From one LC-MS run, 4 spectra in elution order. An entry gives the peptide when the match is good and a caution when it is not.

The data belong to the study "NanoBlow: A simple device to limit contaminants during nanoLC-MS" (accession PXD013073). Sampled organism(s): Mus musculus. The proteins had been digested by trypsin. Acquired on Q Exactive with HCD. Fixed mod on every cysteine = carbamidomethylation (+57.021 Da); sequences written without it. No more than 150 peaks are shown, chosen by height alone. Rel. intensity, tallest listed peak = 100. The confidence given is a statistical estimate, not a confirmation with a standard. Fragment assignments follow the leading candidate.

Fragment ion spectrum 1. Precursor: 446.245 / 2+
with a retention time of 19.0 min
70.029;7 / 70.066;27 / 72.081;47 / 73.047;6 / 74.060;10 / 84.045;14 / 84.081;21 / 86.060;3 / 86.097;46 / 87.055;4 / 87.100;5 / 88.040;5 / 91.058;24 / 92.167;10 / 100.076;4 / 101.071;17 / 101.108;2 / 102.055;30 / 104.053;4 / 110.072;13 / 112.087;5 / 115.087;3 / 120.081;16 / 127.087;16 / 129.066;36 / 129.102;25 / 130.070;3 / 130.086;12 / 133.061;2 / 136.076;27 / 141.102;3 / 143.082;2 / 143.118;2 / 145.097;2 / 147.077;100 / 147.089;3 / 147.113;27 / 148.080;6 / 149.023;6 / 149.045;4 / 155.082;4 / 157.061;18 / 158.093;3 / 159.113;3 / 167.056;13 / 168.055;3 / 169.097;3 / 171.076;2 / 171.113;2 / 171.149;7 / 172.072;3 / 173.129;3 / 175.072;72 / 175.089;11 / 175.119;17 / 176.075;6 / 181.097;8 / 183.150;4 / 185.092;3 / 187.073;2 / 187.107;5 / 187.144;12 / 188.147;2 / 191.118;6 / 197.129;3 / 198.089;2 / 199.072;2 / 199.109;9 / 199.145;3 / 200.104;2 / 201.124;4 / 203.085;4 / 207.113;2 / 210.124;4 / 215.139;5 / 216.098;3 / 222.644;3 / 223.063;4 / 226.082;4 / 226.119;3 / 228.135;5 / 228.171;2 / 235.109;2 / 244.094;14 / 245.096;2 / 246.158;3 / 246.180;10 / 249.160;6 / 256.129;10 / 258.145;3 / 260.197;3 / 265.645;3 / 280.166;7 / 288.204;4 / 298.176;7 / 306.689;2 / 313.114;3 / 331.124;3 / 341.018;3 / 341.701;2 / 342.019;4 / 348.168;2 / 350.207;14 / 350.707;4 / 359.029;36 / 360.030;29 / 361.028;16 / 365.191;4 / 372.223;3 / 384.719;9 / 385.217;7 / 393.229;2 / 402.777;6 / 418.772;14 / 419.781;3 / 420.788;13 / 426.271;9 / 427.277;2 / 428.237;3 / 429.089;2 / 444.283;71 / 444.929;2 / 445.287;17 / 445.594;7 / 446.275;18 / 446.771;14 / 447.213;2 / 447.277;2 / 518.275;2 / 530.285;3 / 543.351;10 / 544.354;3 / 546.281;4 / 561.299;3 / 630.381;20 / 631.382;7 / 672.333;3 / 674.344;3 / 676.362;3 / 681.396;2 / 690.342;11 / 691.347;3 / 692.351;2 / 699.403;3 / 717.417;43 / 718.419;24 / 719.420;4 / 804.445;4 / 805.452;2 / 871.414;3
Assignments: none
Best hit: unknown
Observed mass: 890.475 Da

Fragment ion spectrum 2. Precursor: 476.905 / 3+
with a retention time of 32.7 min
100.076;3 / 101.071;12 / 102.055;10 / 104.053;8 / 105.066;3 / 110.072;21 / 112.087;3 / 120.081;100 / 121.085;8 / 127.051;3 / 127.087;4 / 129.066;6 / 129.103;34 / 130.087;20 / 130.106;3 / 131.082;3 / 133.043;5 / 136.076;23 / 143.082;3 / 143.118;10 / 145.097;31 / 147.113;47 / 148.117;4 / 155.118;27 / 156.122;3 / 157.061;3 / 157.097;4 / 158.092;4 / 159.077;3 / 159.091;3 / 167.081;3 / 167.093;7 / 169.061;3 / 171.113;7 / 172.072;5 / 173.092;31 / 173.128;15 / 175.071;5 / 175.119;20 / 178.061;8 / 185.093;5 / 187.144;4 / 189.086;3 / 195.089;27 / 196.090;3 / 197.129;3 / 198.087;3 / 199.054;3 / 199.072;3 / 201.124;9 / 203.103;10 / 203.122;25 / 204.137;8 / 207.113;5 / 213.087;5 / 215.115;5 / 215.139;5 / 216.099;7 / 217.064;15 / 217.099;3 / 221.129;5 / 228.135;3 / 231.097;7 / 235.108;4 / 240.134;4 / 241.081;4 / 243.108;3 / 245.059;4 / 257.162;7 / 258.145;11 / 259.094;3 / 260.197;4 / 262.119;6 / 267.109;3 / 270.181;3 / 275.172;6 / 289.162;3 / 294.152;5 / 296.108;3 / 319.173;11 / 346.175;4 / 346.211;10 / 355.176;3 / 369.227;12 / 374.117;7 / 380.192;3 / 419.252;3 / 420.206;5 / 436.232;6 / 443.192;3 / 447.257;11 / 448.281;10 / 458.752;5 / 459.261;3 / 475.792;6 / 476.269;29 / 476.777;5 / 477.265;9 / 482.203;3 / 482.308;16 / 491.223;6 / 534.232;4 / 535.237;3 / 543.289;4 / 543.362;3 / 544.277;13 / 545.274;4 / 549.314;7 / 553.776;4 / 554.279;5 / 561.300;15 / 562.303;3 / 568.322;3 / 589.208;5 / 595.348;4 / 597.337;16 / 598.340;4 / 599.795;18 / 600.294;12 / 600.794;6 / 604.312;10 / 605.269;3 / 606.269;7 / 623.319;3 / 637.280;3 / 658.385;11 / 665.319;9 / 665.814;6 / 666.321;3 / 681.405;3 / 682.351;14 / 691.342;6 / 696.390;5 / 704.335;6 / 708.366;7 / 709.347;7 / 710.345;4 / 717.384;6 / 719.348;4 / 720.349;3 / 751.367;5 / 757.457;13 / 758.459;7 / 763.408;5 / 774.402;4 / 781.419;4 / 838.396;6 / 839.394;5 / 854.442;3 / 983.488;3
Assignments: 175.119: y1 +R; 319.173: y3 +GS; 491.223: y5 +GD; 604.312: y6 +L; 717.384: y7 +L; 854.442: y8 +H; 983.488: y9 +E; 599.795: y11 2+ +SQ; 665.319: y12 2+ +M; 158.092: y1-NH3; 203.122: a2; 101.071: Imm-Q; 102.055: Imm-E; 104.053: Imm-M; 110.072: Imm-H; 112.087: Imm-R-NH3; 600.294: y11 2+ M+1; 600.794: y11 2+ M+2
Best hit: VMSQEHLLGDGSR
Estimated probability: 90%
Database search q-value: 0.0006; Observed mass: 1427.693 Da

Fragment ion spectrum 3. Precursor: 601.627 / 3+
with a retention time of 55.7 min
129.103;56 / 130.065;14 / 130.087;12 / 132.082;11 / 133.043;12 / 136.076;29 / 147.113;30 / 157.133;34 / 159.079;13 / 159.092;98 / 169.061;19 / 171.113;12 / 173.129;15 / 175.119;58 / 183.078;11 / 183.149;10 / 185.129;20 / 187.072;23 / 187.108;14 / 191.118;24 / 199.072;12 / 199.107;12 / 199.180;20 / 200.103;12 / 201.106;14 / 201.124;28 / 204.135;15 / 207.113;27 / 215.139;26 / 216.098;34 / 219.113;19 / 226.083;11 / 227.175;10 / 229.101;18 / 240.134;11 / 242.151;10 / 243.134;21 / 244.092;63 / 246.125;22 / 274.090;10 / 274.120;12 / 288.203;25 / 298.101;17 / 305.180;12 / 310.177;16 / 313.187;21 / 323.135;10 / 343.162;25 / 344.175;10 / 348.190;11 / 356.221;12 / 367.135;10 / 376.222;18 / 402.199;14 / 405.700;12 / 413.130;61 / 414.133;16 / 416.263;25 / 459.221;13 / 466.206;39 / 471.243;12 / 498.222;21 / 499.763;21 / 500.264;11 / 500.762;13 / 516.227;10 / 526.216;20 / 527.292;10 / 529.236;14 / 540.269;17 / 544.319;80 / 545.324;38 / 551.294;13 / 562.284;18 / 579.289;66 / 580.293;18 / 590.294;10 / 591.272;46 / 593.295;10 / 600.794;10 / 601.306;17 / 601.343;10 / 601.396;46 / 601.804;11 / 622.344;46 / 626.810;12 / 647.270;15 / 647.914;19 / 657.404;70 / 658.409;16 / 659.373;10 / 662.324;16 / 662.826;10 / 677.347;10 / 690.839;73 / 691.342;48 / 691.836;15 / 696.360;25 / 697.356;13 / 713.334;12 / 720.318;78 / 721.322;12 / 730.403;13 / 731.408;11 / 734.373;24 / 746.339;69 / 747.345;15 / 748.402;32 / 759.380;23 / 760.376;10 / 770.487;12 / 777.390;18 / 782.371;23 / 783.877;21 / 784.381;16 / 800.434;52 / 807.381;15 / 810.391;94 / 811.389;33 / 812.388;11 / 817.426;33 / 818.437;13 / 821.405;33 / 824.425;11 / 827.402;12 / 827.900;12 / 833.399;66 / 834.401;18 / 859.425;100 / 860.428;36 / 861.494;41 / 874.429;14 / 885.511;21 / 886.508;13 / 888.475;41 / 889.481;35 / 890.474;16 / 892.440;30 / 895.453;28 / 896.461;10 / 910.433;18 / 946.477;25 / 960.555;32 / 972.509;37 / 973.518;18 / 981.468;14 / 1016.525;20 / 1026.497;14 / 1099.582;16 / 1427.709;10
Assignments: 147.113: y1 +K; 310.177: y2 +Y; 540.269: y4 +TE; 696.360: y6 +GV; 895.453: y8 +AQ; 1026.497: y9 +M; 367.135: b3 +HND; 466.206: b4 +V; 579.289: b5 +I; 777.390: b7 +PT; 129.103: y1-H2O; 130.087: y1-NH3; 759.380: b7-H2O; 551.294: a5; 136.076: Imm-Y; 580.293: b5 M+1; 896.461: y8 M+1
Best hit: HNDVIPTMAQGVTEYK
Estimated probability: 90%
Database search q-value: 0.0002; Observed mass: 1801.859 Da
Likely also present: ALQASALNAWR (2+, m/z 600.83): 175.119: y1; 185.129: b2; 313.187: b3; 730.403: y6; 888.475: y8; 1016.525: y9

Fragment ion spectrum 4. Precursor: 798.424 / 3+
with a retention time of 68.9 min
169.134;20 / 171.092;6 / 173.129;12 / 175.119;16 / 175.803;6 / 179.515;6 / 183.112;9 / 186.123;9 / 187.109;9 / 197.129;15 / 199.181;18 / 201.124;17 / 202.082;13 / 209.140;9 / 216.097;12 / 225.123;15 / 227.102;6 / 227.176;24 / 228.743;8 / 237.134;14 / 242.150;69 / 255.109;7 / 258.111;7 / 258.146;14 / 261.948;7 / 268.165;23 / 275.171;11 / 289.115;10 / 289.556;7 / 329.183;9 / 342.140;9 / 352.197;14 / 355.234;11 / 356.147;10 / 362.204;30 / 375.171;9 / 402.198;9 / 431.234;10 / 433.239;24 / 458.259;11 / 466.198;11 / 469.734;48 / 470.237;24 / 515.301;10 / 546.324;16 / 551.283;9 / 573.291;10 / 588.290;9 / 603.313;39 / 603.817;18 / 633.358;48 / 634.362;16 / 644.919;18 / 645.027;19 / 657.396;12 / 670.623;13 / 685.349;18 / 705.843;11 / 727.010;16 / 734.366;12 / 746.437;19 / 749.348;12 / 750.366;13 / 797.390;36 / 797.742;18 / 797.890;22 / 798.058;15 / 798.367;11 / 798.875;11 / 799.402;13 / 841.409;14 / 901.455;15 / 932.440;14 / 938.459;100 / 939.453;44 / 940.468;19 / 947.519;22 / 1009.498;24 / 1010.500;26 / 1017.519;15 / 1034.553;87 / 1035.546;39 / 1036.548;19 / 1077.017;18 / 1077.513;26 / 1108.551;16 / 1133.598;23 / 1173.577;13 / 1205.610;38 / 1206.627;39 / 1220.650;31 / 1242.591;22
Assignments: 275.171: y2 +QK; 362.204: y3 +S; 433.239: y4 +A; 546.324: y5 +L; 633.358: y6 +S; 746.437: y7 +L; 947.519: y9 +SN; 1034.553: y10 +S; 1220.650: y12 +SV; 242.150: b2 +LQ; 355.234: b3 +L; 901.455: b9; 1173.577: b12 +SNA; 258.146: y2-NH3; 1017.519: y10-NH3; 225.123: b2-NH3; 1242.591: b13-H2O; 289.115: int(SSN); 402.198: int(SSNL); 634.362: y6 M+1
Best hit: LQLGSSLDSSNASVSSNLSLASQK
Estimated probability: 90%
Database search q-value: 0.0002; Observed mass: 2392.250 Da